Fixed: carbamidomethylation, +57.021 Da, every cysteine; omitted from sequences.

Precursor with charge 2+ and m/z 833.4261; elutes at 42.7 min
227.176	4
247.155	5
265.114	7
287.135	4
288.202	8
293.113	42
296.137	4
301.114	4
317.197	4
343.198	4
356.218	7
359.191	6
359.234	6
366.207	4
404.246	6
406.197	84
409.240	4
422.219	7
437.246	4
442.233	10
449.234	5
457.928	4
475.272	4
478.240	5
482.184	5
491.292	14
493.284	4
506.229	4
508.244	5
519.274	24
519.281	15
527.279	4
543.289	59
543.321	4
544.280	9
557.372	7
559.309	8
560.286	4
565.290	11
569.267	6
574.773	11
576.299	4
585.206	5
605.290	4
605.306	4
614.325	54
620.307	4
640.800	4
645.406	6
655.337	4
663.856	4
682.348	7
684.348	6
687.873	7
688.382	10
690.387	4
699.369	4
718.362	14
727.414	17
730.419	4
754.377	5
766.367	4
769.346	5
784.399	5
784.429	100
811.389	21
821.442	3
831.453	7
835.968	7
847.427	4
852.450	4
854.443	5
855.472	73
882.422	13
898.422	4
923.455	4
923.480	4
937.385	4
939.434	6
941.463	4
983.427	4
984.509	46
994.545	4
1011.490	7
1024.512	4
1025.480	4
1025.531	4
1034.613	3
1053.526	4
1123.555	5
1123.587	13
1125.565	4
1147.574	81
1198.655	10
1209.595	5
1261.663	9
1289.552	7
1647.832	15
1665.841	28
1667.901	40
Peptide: YELLYEAGLAPEAAR (firm)
Modifications: none
Calculated monoisotopic mass: 1664.8410 Da
Precursor mass error: -2.0 ppm
Bond coverage: 10 of 14
From protein: NrtR DNA-binding winged helix domain-containing protein (CCNA_01517, A0A0H3C851)
Location: 199-213
Order not fixed by the main ion series: Y1-E2, P11-E12, A13-R15
Assigned peaks:
227.176 internal LL
265.114 a2
293.113 b2
317.197 y3
356.218 internal ELL
406.197 b3
519.281 b4
543.289 y5
565.290 y11-H2O^2
614.325 y6
682.348 b5
727.414 y7
784.429 y8
811.389 b6
855.472 y9
882.422 b7
939.434 b8
984.509 y10
1123.555 b10
1147.574 y11
1665.841 precursor

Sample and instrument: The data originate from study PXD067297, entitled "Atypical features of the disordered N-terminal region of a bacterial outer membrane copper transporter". Source species: Caulobacter vibrioides NA1000. Sample conditions: strain: NA1000; medium: PYE. Digestion was done with trypsin. Mass spectrometer: timsTOF Pro.